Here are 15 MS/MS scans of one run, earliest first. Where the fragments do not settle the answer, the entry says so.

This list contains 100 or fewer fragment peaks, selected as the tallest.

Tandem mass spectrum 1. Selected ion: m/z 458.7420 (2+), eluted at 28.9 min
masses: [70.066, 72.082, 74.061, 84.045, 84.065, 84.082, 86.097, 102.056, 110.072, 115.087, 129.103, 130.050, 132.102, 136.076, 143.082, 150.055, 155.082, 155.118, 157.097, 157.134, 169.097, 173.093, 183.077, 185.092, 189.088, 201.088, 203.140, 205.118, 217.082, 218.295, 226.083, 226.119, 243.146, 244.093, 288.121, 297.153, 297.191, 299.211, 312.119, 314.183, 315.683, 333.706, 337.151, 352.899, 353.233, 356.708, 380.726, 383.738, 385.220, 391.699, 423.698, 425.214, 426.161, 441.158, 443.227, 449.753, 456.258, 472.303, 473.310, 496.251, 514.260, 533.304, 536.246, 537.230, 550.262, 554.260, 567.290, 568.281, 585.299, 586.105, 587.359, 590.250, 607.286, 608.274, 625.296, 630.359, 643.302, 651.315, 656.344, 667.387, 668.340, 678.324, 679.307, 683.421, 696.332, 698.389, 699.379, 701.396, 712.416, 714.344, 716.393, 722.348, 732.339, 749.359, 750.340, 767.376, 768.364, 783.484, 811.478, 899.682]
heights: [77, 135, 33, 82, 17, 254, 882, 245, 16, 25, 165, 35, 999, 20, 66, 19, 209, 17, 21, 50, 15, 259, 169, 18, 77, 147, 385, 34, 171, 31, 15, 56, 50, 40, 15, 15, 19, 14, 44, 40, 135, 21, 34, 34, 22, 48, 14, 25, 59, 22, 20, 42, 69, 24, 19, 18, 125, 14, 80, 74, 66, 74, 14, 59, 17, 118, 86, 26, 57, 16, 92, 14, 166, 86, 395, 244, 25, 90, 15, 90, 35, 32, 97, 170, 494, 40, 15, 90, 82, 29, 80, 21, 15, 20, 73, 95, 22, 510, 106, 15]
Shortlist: {"EAENKAAAL": "98%"}
Modified residues: none | Monoisotopic mass: 915.4662 Da | Protein match: ATP-dependent RNA helicase DHX30 (DHX30, Q7L2E3) | Location: 299-307 | Protein's organism: Homo sapiens | Measured neutral mass: 915.469 Da
Explained peaks:
m/z 84.045: imm(E-H2O)
m/z 84.082: imm(K-NH3)
m/z 86.097: imm(L/I)
m/z 102.056: a1
m/z 115.087: int AA-CO
m/z 132.102: y1
m/z 143.082: int AA
m/z 173.093: a2
m/z 183.077: b2-H2O
m/z 201.088: b2
m/z 203.140: y2
m/z 226.083: int EN-H2O
m/z 243.146: int NK
m/z 244.093: int EN
m/z 312.119: b3-H2O
m/z 314.183: int NKA
m/z 385.220: int NKAA
m/z 426.161: b4-H2O
m/z 443.227: int AENK
m/z 473.310: y5
m/z 554.260: b5-H2O
m/z 587.359: y6
m/z 625.296: b6-H2O
m/z 643.302: b6
m/z 696.332: b7-H2O
m/z 698.389: y7-H2O
m/z 714.344: b7
m/z 716.393: y7
m/z 767.376: b8-H2O

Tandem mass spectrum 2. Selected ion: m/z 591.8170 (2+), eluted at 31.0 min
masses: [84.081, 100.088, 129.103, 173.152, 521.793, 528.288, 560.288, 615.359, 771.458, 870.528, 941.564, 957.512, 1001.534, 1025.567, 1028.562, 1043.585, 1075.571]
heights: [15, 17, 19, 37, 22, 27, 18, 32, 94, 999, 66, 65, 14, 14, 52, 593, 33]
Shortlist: none found
Measured neutral mass: 1181.619 Da

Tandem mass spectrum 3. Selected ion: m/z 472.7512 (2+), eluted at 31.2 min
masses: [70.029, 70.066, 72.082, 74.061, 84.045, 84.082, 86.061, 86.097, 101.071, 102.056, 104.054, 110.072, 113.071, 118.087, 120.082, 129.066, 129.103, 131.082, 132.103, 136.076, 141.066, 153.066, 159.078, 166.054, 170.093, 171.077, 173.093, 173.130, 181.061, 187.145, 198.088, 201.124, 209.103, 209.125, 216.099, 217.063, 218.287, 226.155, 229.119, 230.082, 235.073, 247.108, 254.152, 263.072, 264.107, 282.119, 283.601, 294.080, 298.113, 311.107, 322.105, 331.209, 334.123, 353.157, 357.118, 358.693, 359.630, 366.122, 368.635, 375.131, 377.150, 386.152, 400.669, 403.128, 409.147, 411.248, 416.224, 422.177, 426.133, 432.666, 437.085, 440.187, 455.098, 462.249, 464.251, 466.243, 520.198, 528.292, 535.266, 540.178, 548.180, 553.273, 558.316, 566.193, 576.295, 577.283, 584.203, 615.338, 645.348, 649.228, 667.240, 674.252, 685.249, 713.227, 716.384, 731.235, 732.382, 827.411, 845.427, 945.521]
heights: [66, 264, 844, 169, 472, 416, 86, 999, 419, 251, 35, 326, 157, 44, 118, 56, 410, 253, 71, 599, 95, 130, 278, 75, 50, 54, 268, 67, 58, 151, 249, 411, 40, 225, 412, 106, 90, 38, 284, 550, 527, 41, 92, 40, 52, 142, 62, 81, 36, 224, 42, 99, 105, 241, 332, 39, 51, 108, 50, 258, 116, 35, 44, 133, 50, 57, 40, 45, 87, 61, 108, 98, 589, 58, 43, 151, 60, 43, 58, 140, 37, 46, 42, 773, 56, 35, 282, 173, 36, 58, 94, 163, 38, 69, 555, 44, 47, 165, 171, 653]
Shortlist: {"VETGFRHV": "95%"}
Modified residues: none | Monoisotopic mass: 943.4876 Da | Protein match: Proto-oncogene c-Rel (REL, Q04864) | Location: 308-315 | Protein's organism: Homo sapiens | Measured neutral mass: 943.488 Da
Explained peaks:
m/z 72.082: imm(V)
m/z 74.061: imm(T)
m/z 84.045: imm(E-H2O)
m/z 102.056: imm(E)
m/z 110.072: imm(H)
m/z 118.087: y1
m/z 120.082: imm(F)
m/z 201.124: a2
m/z 229.119: b2
m/z 358.693: y6(2+)
m/z 411.248: y3
m/z 558.316: y4
m/z 615.338: y5
m/z 716.384: y6
m/z 827.411: b7
m/z 845.427: y7

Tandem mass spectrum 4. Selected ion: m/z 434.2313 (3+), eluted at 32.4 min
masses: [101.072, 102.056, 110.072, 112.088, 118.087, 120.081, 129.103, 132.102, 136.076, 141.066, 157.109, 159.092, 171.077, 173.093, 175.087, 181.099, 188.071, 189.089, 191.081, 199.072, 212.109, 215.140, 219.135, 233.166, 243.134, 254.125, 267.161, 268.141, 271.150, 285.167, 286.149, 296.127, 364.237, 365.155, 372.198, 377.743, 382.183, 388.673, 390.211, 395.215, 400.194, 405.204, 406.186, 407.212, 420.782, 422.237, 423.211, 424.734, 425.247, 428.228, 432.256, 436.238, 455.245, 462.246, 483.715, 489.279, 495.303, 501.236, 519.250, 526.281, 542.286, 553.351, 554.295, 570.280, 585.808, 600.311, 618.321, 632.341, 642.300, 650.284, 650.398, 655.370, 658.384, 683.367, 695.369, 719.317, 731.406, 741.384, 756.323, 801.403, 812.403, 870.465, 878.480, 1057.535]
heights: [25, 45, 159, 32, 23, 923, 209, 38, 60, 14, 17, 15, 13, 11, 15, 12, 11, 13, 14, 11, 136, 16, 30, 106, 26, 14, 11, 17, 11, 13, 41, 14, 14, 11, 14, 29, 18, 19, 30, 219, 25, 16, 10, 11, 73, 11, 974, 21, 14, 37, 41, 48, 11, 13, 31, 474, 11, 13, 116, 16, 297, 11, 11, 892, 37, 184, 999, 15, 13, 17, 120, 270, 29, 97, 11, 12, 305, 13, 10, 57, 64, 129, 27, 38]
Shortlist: none found
Measured neutral mass: 1299.672 Da

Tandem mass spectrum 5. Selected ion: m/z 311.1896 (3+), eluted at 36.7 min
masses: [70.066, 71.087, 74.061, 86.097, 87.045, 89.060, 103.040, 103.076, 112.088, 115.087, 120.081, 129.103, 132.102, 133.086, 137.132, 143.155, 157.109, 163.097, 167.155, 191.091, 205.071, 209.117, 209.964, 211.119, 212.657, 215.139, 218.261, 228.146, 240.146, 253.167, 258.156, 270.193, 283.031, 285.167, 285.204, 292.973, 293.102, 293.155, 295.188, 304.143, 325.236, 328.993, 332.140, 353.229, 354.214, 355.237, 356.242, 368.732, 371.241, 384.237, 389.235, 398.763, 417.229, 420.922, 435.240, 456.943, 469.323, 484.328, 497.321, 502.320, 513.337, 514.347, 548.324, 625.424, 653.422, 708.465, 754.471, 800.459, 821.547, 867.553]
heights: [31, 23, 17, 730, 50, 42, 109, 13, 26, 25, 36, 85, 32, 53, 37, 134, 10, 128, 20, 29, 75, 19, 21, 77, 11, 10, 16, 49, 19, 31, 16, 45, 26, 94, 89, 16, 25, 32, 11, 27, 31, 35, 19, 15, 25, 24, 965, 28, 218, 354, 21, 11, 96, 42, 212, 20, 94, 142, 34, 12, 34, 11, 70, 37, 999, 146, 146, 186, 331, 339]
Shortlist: {"ARGVIRM[+15.9949]L": "95%"}
Modified residues: oxidation on M7 | Monoisotopic mass: 930.5433 Da | Protein match: Glycerol-3-phosphate acyltransferase 1, mitochondrial (GPAM, Q9HCL2) | Location: 382-389 | Protein's organism: Homo sapiens | Measured neutral mass: 930.547 Da
Explained peaks:
m/z 86.097: imm(L/I)
m/z 112.088: imm(R-NH3)
m/z 132.102: y1
m/z 211.119: b2-NH3
m/z 215.139: y2-CH4SO
m/z 228.146: b2
m/z 270.193: int IR
m/z 285.167: b3
m/z 304.143: int RM[+15.9949]
m/z 356.242: a4
m/z 371.241: y3-CH4SO
m/z 384.237: b4
m/z 417.229: y3-H2O
m/z 435.240: y3
m/z 469.323: a5
m/z 484.328: y4-CH4SO
m/z 497.321: b5
m/z 548.324: y4
m/z 625.424: a6
m/z 653.422: b6
m/z 800.459: b7

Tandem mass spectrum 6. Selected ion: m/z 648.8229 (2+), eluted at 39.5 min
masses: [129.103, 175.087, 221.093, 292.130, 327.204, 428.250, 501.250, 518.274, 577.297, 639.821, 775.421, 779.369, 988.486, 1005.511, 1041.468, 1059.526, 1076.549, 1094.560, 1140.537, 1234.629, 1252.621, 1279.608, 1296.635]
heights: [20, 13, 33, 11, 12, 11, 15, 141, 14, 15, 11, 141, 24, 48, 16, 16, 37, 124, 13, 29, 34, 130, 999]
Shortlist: no peptide assigned
Measured neutral mass: 1295.631 Da

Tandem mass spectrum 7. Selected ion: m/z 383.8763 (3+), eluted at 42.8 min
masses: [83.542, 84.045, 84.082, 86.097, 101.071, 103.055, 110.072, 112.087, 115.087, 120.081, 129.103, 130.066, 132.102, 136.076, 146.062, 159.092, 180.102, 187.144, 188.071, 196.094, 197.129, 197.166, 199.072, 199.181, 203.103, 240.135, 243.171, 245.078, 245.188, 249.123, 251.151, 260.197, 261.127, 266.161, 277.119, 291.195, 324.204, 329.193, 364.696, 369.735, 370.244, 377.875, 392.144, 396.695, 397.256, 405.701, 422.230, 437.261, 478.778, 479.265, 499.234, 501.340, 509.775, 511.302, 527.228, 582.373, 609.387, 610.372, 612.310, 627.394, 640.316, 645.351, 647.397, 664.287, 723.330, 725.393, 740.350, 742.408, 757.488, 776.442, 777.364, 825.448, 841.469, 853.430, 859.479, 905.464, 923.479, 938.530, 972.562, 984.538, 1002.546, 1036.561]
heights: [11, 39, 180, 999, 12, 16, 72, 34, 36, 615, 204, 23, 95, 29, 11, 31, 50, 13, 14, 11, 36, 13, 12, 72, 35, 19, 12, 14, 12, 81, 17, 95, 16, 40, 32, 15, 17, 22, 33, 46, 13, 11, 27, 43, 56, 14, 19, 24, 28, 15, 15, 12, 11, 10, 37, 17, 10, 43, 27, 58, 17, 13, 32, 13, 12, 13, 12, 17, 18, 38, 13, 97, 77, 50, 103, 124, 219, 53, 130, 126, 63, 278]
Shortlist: {"FEDEKKQLI": "90%"}
Modified residues: none | Monoisotopic mass: 1148.6077 Da | Protein match: Centrosomal protein of 112 kDa (CEP112, Q8N8E3) | Location: 853-861 | Protein's organism: Homo sapiens | Measured neutral mass: 1148.607 Da
Explained peaks:
m/z 84.045: imm(E-H2O)
m/z 84.082: imm(K-NH3)
m/z 86.097: imm(L/I)
m/z 101.071: imm(Q)
m/z 120.081: imm(F)
m/z 132.102: y1
m/z 245.078: int ED
m/z 245.188: y2
m/z 249.123: a2
m/z 277.119: b2
m/z 370.244: int KQL
m/z 377.875: precursor-H2O(3+)
m/z 392.144: b3
m/z 437.261: y7(2+)
m/z 501.340: y4
m/z 777.364: b6
m/z 984.538: y8-H2O
m/z 1002.546: y8

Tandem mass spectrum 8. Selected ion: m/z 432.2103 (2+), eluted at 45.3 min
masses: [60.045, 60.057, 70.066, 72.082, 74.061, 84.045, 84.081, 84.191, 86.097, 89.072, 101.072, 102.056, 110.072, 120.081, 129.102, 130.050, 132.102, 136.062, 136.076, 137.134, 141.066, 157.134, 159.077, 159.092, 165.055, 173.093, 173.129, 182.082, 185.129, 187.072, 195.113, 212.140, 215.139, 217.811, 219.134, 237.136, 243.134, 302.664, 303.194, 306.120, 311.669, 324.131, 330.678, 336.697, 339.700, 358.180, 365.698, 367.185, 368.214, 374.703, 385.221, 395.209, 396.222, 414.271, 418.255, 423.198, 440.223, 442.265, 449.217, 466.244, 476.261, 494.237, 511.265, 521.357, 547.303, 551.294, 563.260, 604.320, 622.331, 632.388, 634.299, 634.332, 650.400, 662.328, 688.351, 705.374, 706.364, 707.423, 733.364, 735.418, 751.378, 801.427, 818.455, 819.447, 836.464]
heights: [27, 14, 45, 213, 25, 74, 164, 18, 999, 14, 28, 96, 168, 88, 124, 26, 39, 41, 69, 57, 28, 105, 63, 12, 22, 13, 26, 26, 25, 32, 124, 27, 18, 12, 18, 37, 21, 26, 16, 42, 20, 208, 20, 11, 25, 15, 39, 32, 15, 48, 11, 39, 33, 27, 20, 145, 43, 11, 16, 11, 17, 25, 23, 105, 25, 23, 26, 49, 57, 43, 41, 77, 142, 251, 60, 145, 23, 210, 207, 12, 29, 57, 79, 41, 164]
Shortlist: unknown
Measured neutral mass: 862.406 Da

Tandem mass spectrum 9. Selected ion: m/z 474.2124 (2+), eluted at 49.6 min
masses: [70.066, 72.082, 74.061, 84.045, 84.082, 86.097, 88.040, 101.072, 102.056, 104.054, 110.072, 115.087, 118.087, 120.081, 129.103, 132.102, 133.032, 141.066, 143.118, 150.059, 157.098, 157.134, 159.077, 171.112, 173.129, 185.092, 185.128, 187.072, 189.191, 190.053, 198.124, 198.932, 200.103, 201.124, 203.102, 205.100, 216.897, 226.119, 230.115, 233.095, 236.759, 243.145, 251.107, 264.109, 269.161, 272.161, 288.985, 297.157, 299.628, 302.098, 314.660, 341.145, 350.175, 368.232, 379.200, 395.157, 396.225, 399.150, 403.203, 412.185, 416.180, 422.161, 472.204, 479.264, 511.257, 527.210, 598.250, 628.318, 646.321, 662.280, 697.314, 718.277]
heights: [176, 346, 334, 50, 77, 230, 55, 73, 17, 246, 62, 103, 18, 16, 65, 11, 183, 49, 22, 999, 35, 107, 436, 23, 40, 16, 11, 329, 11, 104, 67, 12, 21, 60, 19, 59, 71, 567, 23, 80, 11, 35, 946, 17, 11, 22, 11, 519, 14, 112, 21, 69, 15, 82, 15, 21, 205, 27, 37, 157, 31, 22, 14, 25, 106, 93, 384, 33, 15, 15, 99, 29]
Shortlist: not identified
Measured neutral mass: 946.410 Da

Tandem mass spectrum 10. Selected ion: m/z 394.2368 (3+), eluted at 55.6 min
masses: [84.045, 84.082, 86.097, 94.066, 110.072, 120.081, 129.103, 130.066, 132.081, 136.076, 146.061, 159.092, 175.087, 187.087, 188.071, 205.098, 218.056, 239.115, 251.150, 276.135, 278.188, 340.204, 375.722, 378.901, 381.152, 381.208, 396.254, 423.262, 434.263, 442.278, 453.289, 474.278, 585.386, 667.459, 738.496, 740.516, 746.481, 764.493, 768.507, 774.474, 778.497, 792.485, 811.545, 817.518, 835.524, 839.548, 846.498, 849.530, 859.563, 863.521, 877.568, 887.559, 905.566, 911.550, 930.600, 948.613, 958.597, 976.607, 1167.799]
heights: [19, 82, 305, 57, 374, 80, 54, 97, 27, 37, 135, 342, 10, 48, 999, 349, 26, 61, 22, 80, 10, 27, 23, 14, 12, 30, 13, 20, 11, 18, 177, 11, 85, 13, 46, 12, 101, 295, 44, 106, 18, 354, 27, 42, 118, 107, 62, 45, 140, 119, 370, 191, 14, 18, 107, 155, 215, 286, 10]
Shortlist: {"HTKRVGIIAW": "95%"}
Modified residues: none | Monoisotopic mass: 1179.6877 Da | Protein match: Coronin-1B (CORO1B, Q9BR76) | Location: 131-140 | Protein's organism: Homo sapiens | Measured neutral mass: 1179.689 Da
Explained peaks:
m/z 84.082: imm(K-NH3)
m/z 86.097: imm(L/I)
m/z 110.072: imm(H)
m/z 159.092: imm(W)
m/z 187.087: y1-H2O
m/z 205.098: y1
m/z 239.115: b2
m/z 276.135: y2
m/z 340.204: b6(2+)
m/z 453.289: b8(2+)
m/z 764.493: a7
m/z 774.474: b7-H2O
m/z 792.485: b7
m/z 877.568: a8
m/z 887.559: b8-H2O
m/z 905.566: b8
m/z 948.613: a9
m/z 958.597: b9-H2O
m/z 976.607: b9

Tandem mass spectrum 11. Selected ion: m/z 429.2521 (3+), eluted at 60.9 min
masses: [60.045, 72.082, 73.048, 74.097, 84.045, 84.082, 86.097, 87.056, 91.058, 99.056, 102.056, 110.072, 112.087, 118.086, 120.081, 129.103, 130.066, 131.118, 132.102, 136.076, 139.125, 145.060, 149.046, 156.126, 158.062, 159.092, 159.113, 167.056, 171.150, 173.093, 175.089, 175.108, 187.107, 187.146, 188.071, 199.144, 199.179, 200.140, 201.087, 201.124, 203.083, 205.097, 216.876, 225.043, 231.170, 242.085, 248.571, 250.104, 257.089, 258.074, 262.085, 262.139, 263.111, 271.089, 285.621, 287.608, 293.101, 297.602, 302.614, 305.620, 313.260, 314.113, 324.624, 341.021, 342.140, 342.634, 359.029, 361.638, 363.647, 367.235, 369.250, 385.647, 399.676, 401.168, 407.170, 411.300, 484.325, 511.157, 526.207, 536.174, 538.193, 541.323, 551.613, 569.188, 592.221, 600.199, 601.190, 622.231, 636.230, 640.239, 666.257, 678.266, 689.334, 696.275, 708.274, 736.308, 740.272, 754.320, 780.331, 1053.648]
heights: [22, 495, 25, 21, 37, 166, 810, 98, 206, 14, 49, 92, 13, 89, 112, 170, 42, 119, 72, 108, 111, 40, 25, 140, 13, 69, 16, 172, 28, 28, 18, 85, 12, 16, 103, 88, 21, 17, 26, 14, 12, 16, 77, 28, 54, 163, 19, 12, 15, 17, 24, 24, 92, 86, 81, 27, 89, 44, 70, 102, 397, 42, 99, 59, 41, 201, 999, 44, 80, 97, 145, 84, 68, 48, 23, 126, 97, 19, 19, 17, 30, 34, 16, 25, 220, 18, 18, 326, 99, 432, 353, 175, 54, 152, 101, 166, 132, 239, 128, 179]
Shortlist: no peptide assigned
Measured neutral mass: 1284.734 Da

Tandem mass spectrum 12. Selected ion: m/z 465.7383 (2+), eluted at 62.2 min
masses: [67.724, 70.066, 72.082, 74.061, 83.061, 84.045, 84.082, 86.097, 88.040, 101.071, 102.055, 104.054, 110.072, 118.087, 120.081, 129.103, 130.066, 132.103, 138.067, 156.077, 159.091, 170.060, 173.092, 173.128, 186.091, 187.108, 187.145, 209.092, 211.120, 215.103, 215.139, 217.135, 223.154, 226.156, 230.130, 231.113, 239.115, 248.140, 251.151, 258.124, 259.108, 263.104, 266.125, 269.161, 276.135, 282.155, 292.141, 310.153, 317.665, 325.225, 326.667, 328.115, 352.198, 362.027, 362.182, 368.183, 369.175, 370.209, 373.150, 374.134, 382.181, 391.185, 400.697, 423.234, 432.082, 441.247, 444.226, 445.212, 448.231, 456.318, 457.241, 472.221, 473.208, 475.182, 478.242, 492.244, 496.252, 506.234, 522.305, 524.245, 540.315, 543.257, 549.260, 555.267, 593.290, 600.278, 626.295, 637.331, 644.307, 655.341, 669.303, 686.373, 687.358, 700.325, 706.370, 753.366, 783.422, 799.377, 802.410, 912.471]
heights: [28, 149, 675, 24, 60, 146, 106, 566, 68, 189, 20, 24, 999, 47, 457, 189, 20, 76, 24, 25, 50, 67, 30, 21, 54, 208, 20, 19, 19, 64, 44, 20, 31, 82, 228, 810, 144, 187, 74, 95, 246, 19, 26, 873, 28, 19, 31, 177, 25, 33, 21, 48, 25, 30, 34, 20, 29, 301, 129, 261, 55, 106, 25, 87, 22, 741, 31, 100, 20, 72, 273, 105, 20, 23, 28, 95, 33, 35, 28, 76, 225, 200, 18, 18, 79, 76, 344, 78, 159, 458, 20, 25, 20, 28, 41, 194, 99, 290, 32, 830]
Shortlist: {"QFDVATHL": "99%"}
Modified residues: none | Monoisotopic mass: 929.4607 Da | Protein match: Probable U3 small nucleolar RNA-associated protein 11 (UTP11, Q9Y3A2) | Location: 148-155 | Protein's organism: Homo sapiens | Measured neutral mass: 929.462 Da
Explained peaks:
m/z 72.082: imm(V)
m/z 74.061: imm(T)
m/z 84.045: imm(Q-NH3)
m/z 86.097: imm(L/I)
m/z 88.040: imm(D)
m/z 101.071: a1
m/z 110.072: imm(H)
m/z 120.081: imm(F)
m/z 132.103: y1
m/z 173.092: int AT
m/z 187.108: int DV-CO
m/z 211.120: int TH-CO
m/z 215.103: int DV
m/z 239.115: int TH
m/z 248.140: a2
m/z 251.151: y2-H2O
m/z 258.124: b2-H2O
m/z 259.108: b2-NH3
m/z 263.104: int FD
m/z 269.161: y2
m/z 276.135: b2
m/z 292.141: int ATH-H2O
m/z 310.153: int ATH
m/z 352.198: y3-H2O
m/z 370.209: y3
m/z 373.150: b3-H2O
m/z 374.134: b3-NH3
m/z 391.185: b7-H2O(2+)
m/z 423.234: y4-H2O
m/z 441.247: y4
m/z 472.221: b4-H2O
m/z 473.208: b4-NH3
m/z 522.305: y5-H2O
m/z 540.315: y5
m/z 543.257: b5-H2O
m/z 637.331: y6-H2O
m/z 644.307: b6-H2O
m/z 655.341: y6
m/z 799.377: b7
m/z 802.410: y7

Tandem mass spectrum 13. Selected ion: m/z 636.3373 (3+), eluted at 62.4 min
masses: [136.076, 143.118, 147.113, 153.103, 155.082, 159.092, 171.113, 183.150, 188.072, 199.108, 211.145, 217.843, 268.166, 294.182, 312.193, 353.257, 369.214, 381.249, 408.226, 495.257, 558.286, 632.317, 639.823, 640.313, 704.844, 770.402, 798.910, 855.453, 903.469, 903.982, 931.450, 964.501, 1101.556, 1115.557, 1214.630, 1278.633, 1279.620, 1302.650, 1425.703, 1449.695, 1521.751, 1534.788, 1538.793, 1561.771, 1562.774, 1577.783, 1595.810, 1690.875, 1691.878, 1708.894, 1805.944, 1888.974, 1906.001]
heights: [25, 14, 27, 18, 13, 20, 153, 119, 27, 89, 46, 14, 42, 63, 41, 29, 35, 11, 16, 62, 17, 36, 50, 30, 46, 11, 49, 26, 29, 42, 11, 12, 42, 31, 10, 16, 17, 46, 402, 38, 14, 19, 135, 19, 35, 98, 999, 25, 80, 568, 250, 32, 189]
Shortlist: {"TPLGIFYNNRVHSNFK": "99%"}
Modified residues: none | Monoisotopic mass: 1905.9850 Da | Protein match: Cell surface hyaluronidase CEMIP2 (CEMIP2, Q9UHN6) | Location: 711-726 | Protein's organism: Homo sapiens | Measured neutral mass: 1905.990 Da
Explained peaks:
m/z 136.076: imm(Y)
m/z 147.113: y1
m/z 171.113: a2
m/z 183.150: int PL-CO
m/z 199.108: b2
m/z 211.145: int PL
m/z 268.166: int PLG
m/z 294.182: y2
m/z 312.193: b3
m/z 369.214: b4
m/z 381.249: int PLGI
m/z 408.226: y3
m/z 495.257: y4
m/z 558.286: y9(2+)
m/z 632.317: y5
m/z 639.823: y10(2+)
m/z 704.844: y11-NH3(2+)
m/z 798.910: b14-NH3(2+)
m/z 903.469: y15(2+)
m/z 1278.633: y10
m/z 1425.703: y11
m/z 1521.751: y12-NH3
m/z 1538.793: y12
m/z 1577.783: y13-H2O
m/z 1595.810: y13
m/z 1690.875: y14-H2O
m/z 1691.878: y14-NH3
m/z 1708.894: y14
m/z 1805.944: y15

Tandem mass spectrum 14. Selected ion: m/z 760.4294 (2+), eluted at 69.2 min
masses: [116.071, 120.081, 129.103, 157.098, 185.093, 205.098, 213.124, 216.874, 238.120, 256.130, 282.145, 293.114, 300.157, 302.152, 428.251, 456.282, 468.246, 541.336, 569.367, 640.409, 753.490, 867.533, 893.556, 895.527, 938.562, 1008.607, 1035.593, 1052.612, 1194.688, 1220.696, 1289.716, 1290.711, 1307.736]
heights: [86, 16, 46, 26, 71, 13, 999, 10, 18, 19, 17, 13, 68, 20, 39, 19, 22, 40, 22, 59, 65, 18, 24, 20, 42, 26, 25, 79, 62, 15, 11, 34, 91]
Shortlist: {"ALKDIVINANPASPP": "99%"}
Modified residues: none | Monoisotopic mass: 1518.8406 Da | Protein match: Aminoacyl tRNA synthase complex-interacting multifunctional protein 2 (AIMP2, Q13155) | Location: 118-132 | Protein's organism: Homo sapiens | Measured neutral mass: 1518.844 Da
Explained peaks:
m/z 116.071: y1
m/z 157.098: int SP-CO
m/z 185.093: int SP
m/z 213.124: y2
m/z 238.120: int PAS-H2O
m/z 256.130: int PAS
m/z 282.145: y3-H2O
m/z 300.157: y3
m/z 428.251: b4
m/z 456.282: int KDIV
m/z 468.246: y5
m/z 541.336: b5
m/z 640.409: b6
m/z 753.490: b7
m/z 867.533: b8
m/z 938.562: b9
m/z 1035.593: b10-NH3
m/z 1052.612: b10
m/z 1220.696: b12
m/z 1289.716: b13-H2O
m/z 1290.711: b13-NH3
m/z 1307.736: b13

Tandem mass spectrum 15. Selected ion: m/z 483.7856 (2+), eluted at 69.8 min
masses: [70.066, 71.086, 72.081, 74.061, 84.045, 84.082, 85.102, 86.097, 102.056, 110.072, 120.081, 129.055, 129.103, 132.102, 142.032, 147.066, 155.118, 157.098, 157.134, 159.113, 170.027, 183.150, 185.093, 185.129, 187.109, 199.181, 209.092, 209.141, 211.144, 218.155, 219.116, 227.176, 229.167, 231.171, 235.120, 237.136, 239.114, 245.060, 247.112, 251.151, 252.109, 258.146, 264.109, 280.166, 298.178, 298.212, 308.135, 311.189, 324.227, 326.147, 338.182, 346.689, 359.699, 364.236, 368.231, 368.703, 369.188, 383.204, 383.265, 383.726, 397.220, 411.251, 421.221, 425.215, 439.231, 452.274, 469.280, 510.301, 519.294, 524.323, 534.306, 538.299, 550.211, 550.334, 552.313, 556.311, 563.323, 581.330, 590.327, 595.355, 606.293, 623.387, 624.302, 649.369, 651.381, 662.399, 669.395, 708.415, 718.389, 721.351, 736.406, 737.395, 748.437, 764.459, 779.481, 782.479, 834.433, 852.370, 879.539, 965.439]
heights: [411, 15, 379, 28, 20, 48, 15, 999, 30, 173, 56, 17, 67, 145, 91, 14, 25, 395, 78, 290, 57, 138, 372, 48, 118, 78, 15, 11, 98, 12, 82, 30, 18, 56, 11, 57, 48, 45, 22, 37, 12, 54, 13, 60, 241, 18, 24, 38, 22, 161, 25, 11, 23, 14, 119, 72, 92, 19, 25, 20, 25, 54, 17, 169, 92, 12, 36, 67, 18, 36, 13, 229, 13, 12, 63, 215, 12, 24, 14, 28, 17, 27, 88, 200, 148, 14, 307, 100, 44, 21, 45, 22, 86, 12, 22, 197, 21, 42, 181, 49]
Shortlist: {"SPLLSTHVL": "95%"}
Modified residues: none | Monoisotopic mass: 965.5546 Da | Protein match: Myb/SANT-like DNA-binding domain-containing protein 3 (MSANTD3, Q96H12) | Location: 98-106 | Protein's organism: Homo sapiens | Measured neutral mass: 965.557 Da
Explained peaks:
m/z 70.066: imm(P)
m/z 72.081: imm(V)
m/z 74.061: imm(T)
m/z 86.097: imm(L/I)
m/z 110.072: imm(H)
m/z 132.102: y1
m/z 157.098: a2
m/z 183.150: int PL-CO
m/z 185.093: b2
m/z 199.181: int LL-CO
m/z 209.141: int HV-CO
m/z 211.144: int PL
m/z 227.176: int LL
m/z 231.171: y2
m/z 237.136: int HV
m/z 239.114: int TH
m/z 280.166: b3-H2O
m/z 298.178: b3
m/z 308.135: int STH-H2O
m/z 324.227: int PLL
m/z 326.147: int STH
m/z 338.182: int THV
m/z 359.699: b7-H2O(2+)
m/z 368.231: y3
m/z 368.703: b7(2+)
m/z 425.215: int STHV
m/z 439.231: int LSTH
m/z 469.280: y4
m/z 538.299: y5-H2O
m/z 556.311: y5
m/z 581.330: b6-H2O
m/z 649.369: int PLLSTH
m/z 651.381: y6-H2O
m/z 669.395: y6
m/z 718.389: b7-H2O
m/z 736.406: b7
m/z 782.479: y7
m/z 879.539: y8

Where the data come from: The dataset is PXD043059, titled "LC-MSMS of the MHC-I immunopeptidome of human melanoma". Species: Homo sapiens. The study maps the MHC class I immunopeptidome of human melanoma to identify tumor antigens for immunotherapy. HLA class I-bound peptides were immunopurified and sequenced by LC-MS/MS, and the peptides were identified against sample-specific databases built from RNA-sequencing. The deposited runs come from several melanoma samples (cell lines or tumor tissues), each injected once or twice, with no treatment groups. No digest: the peptides were measured without adding a protease. The experiment used orbitrap as its mass spectrometer.